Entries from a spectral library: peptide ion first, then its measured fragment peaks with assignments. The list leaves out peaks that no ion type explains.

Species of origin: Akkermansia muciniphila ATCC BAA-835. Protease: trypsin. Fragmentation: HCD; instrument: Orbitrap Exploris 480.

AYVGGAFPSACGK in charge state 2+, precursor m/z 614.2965
BEGIN PEAKS
120.081 46 "imm F"
129.102 112 "y1-H2O"
130.086 30 "y1-NH3"
136.076 354 "imm Y"
147.113 59 "y1"
157.097 45 "int VG"
186.087 15 "int GGA"
204.135 37 "y2"
207.113 847 "a2"
214.118 41 "int VGG"
219.113 18 "int AF"
235.108 756 "b2"
235.143 69 "int YV-CO"
263.141 22 "int YV"
285.156 45 "int VGGA"
307.144 60 "y3"
333.155 41 "int GGAF"
334.178 47 "b3"
359.139 45 "int PSAC"
378.179 80 "y4"
391.198 14 "b4"
403.198 26 "int AFPS"
448.220 15 "b5"
465.214 40 "y5"
519.259 19 "b6"
544.256 67 "y6-H2O"
562.266 860 "y6"
570.264 18 "y12-NH3 2+"
605.295 26 "prec-H2O 2+"
709.334 249 "y7"
780.369 78 "y8"
837.394 236 "y9"
876.411 31 "y10-H2O"
894.415 999 "y10"
993.482 355 "y11"
END PEAKS
Estimated confidence: 0.99